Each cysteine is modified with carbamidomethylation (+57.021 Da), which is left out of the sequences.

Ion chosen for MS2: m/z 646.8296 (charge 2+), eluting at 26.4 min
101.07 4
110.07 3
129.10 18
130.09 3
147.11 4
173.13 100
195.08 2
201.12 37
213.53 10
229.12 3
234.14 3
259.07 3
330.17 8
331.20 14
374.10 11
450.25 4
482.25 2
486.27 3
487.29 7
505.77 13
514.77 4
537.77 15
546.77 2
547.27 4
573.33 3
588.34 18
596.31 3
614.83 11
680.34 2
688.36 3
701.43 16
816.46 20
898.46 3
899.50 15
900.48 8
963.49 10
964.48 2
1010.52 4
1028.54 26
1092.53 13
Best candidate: TVEM[Oxidation]DLTRPSK
Conf.: confident
Alternative assignments: -
Modifications: oxidation on M4
Chemical formula: C53H93N15O20S
Monoisotopic mass: 1291.6442 Da
Share of listed intensity explained: 84%
From protein: Reelin (DPMN_131701, A0A9D4FR46)
Residues: 2147-2157
Protein's organism: Dreissena polymorpha
Measured neutral mass: 1291.645 Da
Stretches of unproven order: none
Peak assignments: y1-H2O (129.10), y1-NH3 (130.09), y1 (147.11), a2 (173.13), b2 (201.12), internal VE (229.12), y2 (234.14), b3 (330.17), y3 (331.20), y8-CH4SO++ (450.25), y8++ (482.25), internal DLTR (486.27), y4 (487.29), y9-CH4SO++ (514.77), y9-H2O++ (537.77), y9++ (546.77), y5 (588.34), y10++ (596.31), precursor-CH4SO++ (614.83), y6 (701.43), y7 (816.46), b8-CH4SO (898.46), y8-CH4SO (899.50), y8 (963.49), y9-CH4SO (1028.54), y9 (1092.53)

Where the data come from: Sample organism: Dreissena polymorpha. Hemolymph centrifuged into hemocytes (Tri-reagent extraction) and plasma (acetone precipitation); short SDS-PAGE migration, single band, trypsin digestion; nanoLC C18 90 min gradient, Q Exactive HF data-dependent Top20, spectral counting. The peptides result from digestion with trypsin. Data acquired on Q Exactive HF.